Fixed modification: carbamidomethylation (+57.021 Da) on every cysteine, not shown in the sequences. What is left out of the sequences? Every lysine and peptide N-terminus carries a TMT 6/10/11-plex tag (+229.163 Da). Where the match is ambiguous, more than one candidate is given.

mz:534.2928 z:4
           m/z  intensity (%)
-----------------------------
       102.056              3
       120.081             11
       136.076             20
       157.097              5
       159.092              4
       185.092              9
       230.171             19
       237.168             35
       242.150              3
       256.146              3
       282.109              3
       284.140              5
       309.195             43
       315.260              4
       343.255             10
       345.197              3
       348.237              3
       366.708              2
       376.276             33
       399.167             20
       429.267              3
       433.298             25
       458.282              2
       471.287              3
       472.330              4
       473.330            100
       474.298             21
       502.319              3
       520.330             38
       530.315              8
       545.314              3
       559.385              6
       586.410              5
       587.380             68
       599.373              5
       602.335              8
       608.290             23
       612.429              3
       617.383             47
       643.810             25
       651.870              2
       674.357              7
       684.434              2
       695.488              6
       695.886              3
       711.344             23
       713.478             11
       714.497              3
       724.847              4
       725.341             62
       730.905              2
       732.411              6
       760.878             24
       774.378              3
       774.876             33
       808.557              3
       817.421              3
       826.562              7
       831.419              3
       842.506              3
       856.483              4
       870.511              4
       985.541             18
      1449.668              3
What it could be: no confident match
Neutral mass: 2133.142 Da

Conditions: The sample was sourced from Rattus norvegicus. Sample conditions: material: adenohypophysis; multiplexed conditions: negative control and GnRH (gonadorelin) treated. Protease for the digest: trypsin. For these measurements the instrument was Q Exactive HF and fragmentation was done by HCD.